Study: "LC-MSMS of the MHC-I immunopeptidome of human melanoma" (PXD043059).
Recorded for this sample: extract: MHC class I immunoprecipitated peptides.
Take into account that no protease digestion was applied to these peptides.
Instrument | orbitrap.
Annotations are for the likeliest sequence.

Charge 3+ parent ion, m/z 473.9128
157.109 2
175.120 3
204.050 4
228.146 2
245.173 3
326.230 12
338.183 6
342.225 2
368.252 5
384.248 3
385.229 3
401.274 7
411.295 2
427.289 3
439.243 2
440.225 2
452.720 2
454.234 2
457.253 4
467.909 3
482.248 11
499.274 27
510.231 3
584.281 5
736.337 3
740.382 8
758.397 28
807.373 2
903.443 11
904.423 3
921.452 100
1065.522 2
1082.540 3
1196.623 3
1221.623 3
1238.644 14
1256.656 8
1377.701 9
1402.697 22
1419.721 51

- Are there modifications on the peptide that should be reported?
  No, none to report.

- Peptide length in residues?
  12 residues in total.

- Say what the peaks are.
  y2 +RY (338.18); y4 +GD (510.23); y8 (921.45); b2 +RA (228.15); b3 +R (384.25); b4 +D (499.27); b10 (1082.54); b11 +R (1238.64); y6-NH3 (736.34); y7-NH3 (807.37); y8-H2O (903.44); y8-NH3 (904.42); y8-NH3++ (452.72); b4-NH3 (482.25); b10-NH3 (1065.52); b11-NH3 (1221.62); p-H2O+++ (467.91); p (1419.72); internal ARDP (440.23); internal PASRGD (584.28)

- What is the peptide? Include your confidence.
  RARDPASRGDRY
Chance of being right: 0.99
Other contenders: none in contention

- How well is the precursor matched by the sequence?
  A theoretical m/z of 473.9115 puts the error at +2.7 ppm.

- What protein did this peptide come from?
  Integrator complex subunit 6-like (INTS6L, Q5JSJ4), residues 39 to 50; number of other genes with the same peptide: 1.